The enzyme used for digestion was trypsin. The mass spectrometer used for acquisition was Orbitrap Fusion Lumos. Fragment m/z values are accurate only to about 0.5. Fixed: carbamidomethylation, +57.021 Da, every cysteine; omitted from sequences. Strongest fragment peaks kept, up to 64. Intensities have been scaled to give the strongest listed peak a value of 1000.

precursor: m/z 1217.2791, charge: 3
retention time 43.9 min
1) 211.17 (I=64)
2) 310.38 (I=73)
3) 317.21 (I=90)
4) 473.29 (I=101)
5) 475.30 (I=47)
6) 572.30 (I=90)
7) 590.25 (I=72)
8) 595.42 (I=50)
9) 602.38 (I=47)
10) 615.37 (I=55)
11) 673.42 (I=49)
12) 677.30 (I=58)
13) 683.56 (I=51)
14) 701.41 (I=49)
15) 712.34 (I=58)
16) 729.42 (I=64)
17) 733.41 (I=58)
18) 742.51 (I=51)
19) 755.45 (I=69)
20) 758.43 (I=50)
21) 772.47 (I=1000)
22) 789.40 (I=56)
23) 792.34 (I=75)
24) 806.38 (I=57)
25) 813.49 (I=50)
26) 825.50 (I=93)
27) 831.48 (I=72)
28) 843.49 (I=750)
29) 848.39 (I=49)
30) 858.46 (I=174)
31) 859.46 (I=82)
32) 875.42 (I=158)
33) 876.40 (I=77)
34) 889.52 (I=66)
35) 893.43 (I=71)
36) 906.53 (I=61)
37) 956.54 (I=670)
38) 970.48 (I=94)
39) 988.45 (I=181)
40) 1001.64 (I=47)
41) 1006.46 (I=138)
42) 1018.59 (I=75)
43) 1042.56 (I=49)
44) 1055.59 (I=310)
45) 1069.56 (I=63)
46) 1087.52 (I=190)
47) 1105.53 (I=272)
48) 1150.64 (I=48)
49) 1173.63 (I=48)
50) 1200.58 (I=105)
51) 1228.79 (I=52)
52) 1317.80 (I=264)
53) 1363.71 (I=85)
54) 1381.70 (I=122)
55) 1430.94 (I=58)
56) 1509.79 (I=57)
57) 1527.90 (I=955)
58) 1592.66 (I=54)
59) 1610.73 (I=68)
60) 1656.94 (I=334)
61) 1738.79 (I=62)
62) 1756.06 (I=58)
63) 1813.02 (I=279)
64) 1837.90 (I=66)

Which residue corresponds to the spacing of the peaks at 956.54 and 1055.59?
The gap is 99.05, which matches valine (V), residue mass 99.07.

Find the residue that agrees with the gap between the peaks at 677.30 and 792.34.
The step is 115.04; aspartate (D) has residue mass 115.03 and matches it.

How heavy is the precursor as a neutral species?
In daltons, 3648.815, from (m/z − 1.00728) × 3.

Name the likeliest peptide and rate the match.
SGGDSADSDTLVLYQTGAVGVEPIVYVLAPTAADAAR
P(correct): 99%
Also possible: none in contention

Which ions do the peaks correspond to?
317.21  y(3) or b(4)
475.30  b(6)
572.30  b(7)-H2O
590.25  b(7)
677.30  b(8)
772.47  y(8)
792.34  b(9)
825.50  y(9)-H2O
843.49  y(9)
875.42  b(10)-H2O
876.40  b(10)-H2O iso1
893.43  b(10)
956.54  y(10)
988.45  b(11)-H2O
1006.46  b(11)
1055.59  y(11)
1087.52  b(12)-H2O
1105.53  b(12)
1200.58  b(13)-H2O
1317.80  y(13)
1363.71  b(14)-H2O
1381.70  b(14)
1509.79  b(15)
1527.90  y(15)
1592.66  b(16)-H2O
1610.73  b(16)
1656.94  y(16)
1738.79  b(18)
1756.06  y(17)
1813.02  y(18)
1837.90  b(19)

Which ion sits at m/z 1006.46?
What appears at m/z 1006.46 is b(11), namely the first 11 residues (SGGDSADSDTL), charge 1+.

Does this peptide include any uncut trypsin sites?
The peptide contains none.